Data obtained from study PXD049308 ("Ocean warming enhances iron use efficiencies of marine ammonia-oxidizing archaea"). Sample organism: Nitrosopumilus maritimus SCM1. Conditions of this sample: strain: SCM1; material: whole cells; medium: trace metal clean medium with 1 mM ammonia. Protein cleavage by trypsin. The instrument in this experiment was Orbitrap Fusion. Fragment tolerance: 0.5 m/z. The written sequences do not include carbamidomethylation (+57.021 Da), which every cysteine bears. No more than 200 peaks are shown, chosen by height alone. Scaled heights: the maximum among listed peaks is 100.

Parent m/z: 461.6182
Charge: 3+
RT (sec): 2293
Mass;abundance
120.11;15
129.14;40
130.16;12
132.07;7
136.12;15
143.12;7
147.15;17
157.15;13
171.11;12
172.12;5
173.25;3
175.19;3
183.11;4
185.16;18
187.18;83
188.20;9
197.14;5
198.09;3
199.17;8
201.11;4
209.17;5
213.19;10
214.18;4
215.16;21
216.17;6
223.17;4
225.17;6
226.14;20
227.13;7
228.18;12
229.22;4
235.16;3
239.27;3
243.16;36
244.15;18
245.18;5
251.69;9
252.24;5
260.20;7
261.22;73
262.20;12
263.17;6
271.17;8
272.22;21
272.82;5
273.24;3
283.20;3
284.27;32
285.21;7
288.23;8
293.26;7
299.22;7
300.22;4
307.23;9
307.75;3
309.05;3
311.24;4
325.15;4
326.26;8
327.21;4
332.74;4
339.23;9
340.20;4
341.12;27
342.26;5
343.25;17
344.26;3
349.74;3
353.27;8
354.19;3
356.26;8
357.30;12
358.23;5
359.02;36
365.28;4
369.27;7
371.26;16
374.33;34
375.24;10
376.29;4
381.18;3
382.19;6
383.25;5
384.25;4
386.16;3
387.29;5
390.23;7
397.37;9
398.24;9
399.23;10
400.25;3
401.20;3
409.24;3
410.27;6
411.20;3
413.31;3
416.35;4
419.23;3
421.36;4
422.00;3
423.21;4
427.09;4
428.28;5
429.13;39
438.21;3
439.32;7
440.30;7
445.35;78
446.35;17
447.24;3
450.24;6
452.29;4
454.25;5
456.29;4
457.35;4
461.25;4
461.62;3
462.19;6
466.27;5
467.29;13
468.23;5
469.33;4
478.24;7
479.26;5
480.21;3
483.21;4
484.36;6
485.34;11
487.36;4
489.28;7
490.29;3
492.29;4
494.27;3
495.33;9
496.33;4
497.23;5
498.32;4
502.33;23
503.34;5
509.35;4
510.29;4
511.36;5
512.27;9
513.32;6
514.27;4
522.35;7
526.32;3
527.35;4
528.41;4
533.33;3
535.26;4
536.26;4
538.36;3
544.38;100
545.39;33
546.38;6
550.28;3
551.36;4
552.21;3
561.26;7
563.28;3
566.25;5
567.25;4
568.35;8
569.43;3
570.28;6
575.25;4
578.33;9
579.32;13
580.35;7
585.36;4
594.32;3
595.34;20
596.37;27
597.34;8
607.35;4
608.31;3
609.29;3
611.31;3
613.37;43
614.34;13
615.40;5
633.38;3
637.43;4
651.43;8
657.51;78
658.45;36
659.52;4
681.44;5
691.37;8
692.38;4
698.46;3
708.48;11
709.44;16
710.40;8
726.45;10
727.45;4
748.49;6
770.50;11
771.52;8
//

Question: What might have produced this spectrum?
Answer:
#1 TLGVNQLIVAINK: very strong, 99%

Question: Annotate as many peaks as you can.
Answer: y(1)-H2O (129.14) | y(1) (147.15) | a(2) (187.18) | b(2) (215.16) | y(2)-H2O (243.16) | y(2) (261.22) | b(3) (272.22) | b(6)++ (307.23) | a(4) (343.25) | y(3)-NH3 (357.30) | b(4) (371.26) | y(3) (374.33) | y(3) 13C (375.24) | y(4) (445.35) | y(4) 13C (446.35) | b(5)-H2O (467.29) | b(5)-H2O 13C (468.23) | b(5) (485.34) | y(5) (544.38) | y(5) 13C (545.39) | b(6)-H2O (595.34) | b(6) (613.37) | b(6) 13C (614.34) | y(6) (657.51) | y(6) 13C (658.45) | b(7)-H2O (708.48) | b(7) (726.45) | b(7) 13C (727.45) | y(7) (770.50)

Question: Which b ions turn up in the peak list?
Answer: b2, b3, b4, b5, b6 and b7.

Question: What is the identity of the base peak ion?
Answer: m/z 544.38 is due to y(5), that is, the last 5 residues (VAINK), charge 1+.

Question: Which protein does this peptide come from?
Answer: Elongation factor 1-alpha (tuf, A9A3J8), residues 142 to 154.

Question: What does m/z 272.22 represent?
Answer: The ion at m/z 272.22 is b(3), corresponding to the first 3 residues (TLG), charge 1+.